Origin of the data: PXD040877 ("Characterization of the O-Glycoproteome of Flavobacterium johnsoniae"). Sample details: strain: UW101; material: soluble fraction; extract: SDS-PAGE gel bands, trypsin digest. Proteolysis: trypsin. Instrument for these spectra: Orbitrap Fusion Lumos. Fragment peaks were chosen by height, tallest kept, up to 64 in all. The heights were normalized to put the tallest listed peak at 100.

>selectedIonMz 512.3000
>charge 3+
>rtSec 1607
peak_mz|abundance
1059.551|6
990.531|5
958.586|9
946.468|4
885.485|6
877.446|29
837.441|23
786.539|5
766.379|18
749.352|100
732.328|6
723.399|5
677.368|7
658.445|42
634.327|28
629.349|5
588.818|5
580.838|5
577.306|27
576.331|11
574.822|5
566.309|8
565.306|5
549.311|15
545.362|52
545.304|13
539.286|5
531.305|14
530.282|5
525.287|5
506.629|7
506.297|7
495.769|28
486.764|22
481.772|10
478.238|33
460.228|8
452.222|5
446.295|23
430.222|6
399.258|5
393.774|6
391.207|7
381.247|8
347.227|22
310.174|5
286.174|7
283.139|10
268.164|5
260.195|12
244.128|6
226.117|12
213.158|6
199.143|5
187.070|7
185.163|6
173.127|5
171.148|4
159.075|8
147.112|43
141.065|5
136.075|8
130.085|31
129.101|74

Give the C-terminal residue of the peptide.
That is lysine (K).

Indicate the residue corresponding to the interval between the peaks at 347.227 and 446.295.
Measured gap 99.068 versus residue mass 99.068: a match to valine (V).

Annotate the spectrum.
147.11,y1
260.20,y2
347.23,y3
446.30,y4
545.36,y5
658.45,y6
786.54,y7
393.77,y7^2
958.59,y9
391.21,b3
478.24,b4
577.31,b5
634.33,b6
749.35,b7
877.45,b8
990.53,b9
495.77,b9^2
545.30,b10^2
129.10,y1-H2O
130.09,y1-NH3
460.23,b4-H2O
732.33,b7-NH3
430.22,b8-H2O^2
486.76,b9-H2O^2
629.35,b12-H2O^2
549.31,a5
506.30,p-H2O^3
506.63,p-NH3^3
141.07,int. AS-H2O
159.08,int. AS
171.15,int. VV-CO
185.16,int. IV-CO
199.14,int. VV
213.16,int. IV
244.13,int. DK
268.16,int. VVS-H2O
286.17,int. VVS
399.26,int. IVVS
136.08,immonium Y

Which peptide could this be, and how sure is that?
RYASVGDKIVVSIK
Probability correct: 99%

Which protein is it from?
Large ribosomal subunit protein uL14 (rplN, A5FMZ0), residues 31 to 44.

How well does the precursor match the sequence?
theoretical_mz=512.3032; error=-6.3 ppm.

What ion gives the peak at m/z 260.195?
The identity of the m/z 260.195 peak is y2: the last 2 residues (IK), charge 1+.

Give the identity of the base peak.
Ion b7 is the peak at m/z 749.352: the first 7 residues (RYASVGD), charge 1+.